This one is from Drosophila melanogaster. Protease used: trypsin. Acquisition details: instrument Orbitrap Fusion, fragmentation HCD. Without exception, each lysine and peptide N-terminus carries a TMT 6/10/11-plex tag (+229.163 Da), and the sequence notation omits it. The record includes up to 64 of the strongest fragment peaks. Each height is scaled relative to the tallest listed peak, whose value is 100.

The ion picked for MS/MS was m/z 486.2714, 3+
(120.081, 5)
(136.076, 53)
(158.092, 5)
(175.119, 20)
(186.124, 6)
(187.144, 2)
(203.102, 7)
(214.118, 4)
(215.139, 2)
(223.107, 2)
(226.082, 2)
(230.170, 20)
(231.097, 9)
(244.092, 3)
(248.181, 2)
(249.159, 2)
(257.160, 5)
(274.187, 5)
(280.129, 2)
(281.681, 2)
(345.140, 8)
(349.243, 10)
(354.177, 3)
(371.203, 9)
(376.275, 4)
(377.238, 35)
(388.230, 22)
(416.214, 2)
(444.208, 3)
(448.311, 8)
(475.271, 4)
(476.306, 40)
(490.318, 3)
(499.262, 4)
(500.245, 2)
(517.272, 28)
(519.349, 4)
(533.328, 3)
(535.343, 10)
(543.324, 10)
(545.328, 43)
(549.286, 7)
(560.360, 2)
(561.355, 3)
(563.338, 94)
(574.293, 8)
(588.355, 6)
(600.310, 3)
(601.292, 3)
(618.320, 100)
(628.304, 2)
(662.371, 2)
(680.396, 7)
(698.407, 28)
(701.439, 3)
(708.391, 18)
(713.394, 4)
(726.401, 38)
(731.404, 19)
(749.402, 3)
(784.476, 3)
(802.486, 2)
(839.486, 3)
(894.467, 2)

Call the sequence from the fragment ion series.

The precursor is at m/z 486.2714, its charge is 3+, and its neutral mass is 1455.792 Da.

y series | from C-terminus | start H2O + H+ (19.018):
y1 175.119: +156.101 = R
y2 274.187: +99.068 = V
y3 388.230: +114.043 = N
y4 517.272: +129.042 = E
y5 618.320: +101.048 = T
y6 731.404: +113.084 = L/I
y7 894.467: +163.063 = Y
From: last y ion; to: whole peptide (MH+); difference: 562.33 = a stretch that the mass alone does not identify

Reading the b ions from the N-terminus, with a proton (1.007) as the start:
b1 377.238: +376.231 = F with the terminal +229.16
b2 476.306: +99.068 = V
b3 563.338: +87.032 = S
b4 726.401: +163.063 = Y
b5 839.486: +113.085 = L/I

Assigned peptide FVSYITENVR, theoretical mass 1455.792 Da. The masses do not tell L from I, so that choice is not read from the ladders.

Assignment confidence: 0.99
Identified fragments:
| m/z | ion |
|---|---|
| 120.081 | Imm-F |
| 136.076 | Imm-Y |
| 158.092 | y1-NH3 |
| 175.119 | y1 |
| 186.124 | internal NV-CO |
| 187.144 | internal IT-CO |
| 203.102 | internal TE-CO |
| 214.118 | internal NV |
| 215.139 | internal IT |
| 226.082 | internal EN-H2O |
| 230.170 | whole tag |
| 231.097 | internal TE |
| 244.092 | internal EN |
| 257.160 | y2-NH3 |
| 274.187 | y2 |
| 345.140 | internal TEN |
| 349.243 | a1 |
| 371.203 | y3-NH3 |
| 377.238 | b1 |
| 388.230 | y3 |
| 444.208 | internal TENV |
| 448.311 | a2 |
| 476.306 | b2 |
| 499.262 | y4-H2O |
| 500.245 | y4-NH3 |
| 517.272 | y4 |
| 535.343 | a3 |
| 545.328 | b3-H2O |
| 563.338 | b3 |
| 600.310 | y5-H2O |
| 601.292 | y5-NH3 |
| 618.320 | y5 |
| 698.407 | a4 |
| 708.391 | b4-H2O |
| 713.394 | y6-H2O |
| 726.401 | b4 |
| 731.404 | y6 |
| 839.486 | b5 |
| 894.467 | y7 |